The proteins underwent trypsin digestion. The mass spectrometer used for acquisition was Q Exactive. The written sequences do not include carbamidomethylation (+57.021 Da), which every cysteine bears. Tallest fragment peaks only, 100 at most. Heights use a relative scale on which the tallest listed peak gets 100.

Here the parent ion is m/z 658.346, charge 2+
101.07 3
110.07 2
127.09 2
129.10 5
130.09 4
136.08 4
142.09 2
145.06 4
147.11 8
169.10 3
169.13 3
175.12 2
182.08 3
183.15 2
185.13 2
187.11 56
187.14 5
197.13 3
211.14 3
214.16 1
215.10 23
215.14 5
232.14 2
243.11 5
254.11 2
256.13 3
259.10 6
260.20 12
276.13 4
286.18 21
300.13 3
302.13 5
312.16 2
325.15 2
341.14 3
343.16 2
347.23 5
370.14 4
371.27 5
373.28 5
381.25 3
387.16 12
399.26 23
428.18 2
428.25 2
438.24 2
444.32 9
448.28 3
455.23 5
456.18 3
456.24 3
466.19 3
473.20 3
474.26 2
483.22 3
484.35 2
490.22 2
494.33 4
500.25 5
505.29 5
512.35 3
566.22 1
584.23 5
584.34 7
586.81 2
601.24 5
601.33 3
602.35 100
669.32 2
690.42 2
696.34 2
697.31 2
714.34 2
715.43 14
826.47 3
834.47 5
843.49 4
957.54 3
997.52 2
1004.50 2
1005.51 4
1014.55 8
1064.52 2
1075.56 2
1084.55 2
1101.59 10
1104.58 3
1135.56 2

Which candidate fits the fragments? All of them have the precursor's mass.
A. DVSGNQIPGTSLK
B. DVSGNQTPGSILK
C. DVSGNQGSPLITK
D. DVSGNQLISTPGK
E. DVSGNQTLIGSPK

DVSGNQIPGTSLK, choice A. Compare the matched b and y ions: 15 for A, 11 for B, 9 for C, 11 for D and 9 for E.

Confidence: near certain
Matched peaks:
immonium Q: 101.07
y1-H2O: 129.10
y1-NH3: 130.09
SG internal: 145.06
y1: 147.11
IP-CO internal: 183.15
a2: 187.11
IP internal: 211.14
b2: 215.10
NQ internal: 243.11
PGT internal: 256.13
SGN internal: 259.10
y2: 260.20
GNQ internal: 300.13
b3: 302.13
b4-H2O: 341.14
PGTS internal: 343.16
y3: 347.23
SGNQ internal: 387.16
y4: 448.28
b5-NH3: 456.18
PGTSL internal: 456.24
b5: 473.20
y5: 505.29
b6-NH3: 584.23
y6-H2O: 584.34
y6: 602.35
b7-NH3: 697.31
b7: 714.34
y7: 715.43
y8-NH3: 826.47
y8: 843.49
y9: 957.54
y10: 1014.55
y11-NH3: 1084.55
y11: 1101.59